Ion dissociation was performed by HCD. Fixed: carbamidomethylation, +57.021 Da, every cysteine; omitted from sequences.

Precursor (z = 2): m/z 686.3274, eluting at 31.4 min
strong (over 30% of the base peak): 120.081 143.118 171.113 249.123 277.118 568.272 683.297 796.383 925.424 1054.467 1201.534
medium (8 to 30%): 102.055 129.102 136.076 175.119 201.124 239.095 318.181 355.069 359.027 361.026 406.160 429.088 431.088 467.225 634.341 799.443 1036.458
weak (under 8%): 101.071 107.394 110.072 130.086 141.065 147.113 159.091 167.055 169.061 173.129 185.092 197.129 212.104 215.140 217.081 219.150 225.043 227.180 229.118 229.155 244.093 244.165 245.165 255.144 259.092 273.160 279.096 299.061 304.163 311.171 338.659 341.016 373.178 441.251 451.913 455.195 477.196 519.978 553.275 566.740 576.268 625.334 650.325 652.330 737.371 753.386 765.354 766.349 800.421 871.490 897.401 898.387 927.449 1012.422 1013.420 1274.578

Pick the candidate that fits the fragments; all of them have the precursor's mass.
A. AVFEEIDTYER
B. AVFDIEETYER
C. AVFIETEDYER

Candidate A. Matched fragment ions of the b and y series: 12 for A, 8 for B and 7 for C.

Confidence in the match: 99%
Explained peaks: E immonium (102.055), F immonium (120.081), Y immonium (136.076), a2 (143.118), b2 (171.113), y1 (175.119), int ID-CO (201.124), int DT (217.081), int ID (229.118), int FE-CO (249.123), int EE (259.092), int FE (277.118), y2 (304.163), b3 (318.181), int FEE (406.160), y3 (467.225), y4 (568.272), b5 (576.268), y5 (683.297), y6 (796.383), y7 (925.424), y8-H2O (1036.458), y8 (1054.467), y9 (1201.534)